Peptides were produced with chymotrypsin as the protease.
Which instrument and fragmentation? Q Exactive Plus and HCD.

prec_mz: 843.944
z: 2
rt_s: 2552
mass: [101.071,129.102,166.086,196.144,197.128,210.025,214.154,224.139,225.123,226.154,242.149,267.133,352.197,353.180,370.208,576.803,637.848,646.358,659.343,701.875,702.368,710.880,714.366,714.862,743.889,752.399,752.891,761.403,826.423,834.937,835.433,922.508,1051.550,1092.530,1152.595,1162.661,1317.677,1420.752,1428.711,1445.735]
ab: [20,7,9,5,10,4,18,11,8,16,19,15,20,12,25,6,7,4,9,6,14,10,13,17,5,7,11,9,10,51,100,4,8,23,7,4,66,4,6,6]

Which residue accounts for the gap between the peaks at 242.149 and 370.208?
The peaks are 128.059 apart, matching glutamine (Q) with residue mass 128.059.

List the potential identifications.
- QLQPKPRSGAVEETF	confident

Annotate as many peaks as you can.
y1: 166.09
y2: 267.13
y10: 1092.53
y12: 1317.68
y12(2+): 659.34
y13: 1445.74
b2: 242.15
b3: 370.21
b11: 1162.66
b12(2+): 646.36
b13: 1420.75
b13(2+): 710.88
b14(2+): 761.40
y13-NH3: 1428.71
y13-H2O(2+): 714.37
y13-NH3(2+): 714.86
b2-H2O: 224.14
b2-NH3: 225.12
b3-H2O: 352.20
b3-NH3: 353.18
b12-NH3(2+): 637.85
b13-H2O(2+): 701.88
b13-NH3(2+): 702.37
b14-H2O(2+): 752.40
b14-NH3(2+): 752.89
a1: 101.07
a2: 214.15
precursor-H2O(2+): 834.94
precursor-NH3(2+): 835.43
internal PK: 226.15

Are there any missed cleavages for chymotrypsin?
1 altogether: after L2.

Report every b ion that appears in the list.
b2, b3, b11, b12, b13 and b14.

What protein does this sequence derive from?
Hydroxysteroid dehydrogenase-like protein 2 (HSDL2, Q6YN16), residues 300 to 314.

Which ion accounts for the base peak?
What appears at m/z 835.433 is precursor-NH3(2+), namely the whole peptide after loss of ammonia.